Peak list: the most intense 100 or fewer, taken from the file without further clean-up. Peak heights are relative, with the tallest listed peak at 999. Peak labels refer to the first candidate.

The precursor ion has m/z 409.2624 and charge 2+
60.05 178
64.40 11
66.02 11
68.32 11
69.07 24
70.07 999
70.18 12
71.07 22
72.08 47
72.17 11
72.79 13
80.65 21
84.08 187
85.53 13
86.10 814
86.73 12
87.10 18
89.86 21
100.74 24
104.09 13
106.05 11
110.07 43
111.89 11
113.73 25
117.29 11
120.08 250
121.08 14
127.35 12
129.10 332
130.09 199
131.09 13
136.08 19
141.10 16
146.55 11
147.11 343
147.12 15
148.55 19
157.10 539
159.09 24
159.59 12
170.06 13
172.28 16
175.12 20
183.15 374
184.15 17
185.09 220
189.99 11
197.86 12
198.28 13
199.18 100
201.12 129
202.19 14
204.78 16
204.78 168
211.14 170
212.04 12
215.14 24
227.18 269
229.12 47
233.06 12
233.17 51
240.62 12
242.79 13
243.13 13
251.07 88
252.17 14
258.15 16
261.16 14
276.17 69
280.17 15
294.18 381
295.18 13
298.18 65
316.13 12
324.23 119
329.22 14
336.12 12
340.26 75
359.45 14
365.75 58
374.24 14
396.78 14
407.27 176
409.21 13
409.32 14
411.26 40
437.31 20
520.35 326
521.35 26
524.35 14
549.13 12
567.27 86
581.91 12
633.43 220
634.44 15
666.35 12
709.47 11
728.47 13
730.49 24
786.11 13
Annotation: y1 = 147.11; y2 = 294.18; y3 = 407.27; y4 = 520.35; y5 = 633.43; y6 = 730.49; y6²⁺ = 365.75; b2 = 185.09; b3 = 298.18; b4 = 411.26; b5 = 524.35; y1-H2O = 129.10; y1-NH3 = 130.09; y2-H2O = 276.17; b3-H2O = 280.17; a1 = 60.05; a2 = 157.10; int. PI-CO = 183.15; int. IL-CO = 199.18; int. PI = 211.14; int. IL = 227.18; int. LF-CO = 233.17; int. LF = 261.16; int. PIL = 324.23; int. ILL = 340.26; int. LLF = 374.24; int. PILL = 437.31; Imm-P = 70.07; Imm-K-NH3 = 84.08; Imm-L/I = 86.10; Imm-F = 120.08; Imm-P M+1 = 71.07; Imm-L/I M+1 = 87.10; Imm-F M+1 = 121.08; y1-NH3 M+1 = 131.09; int. PI-CO M+1 = 184.15; y2 M+1 = 295.18; y4 M+1 = 521.35; y5 M+1 = 634.44
Candidate sequences: {"SPILLFK": "near certain"}
Modified residues: none
Formula: C41H68N8O9
Calculated mass: 816.5109 Da
Precursor error: -0.8 ppm
Matched intensity: 83%
Cleavages seen: 6 of 6
Order taken from the database: none

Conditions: The digesting enzyme was trypsin. Mass spectrometer: Q Exactive.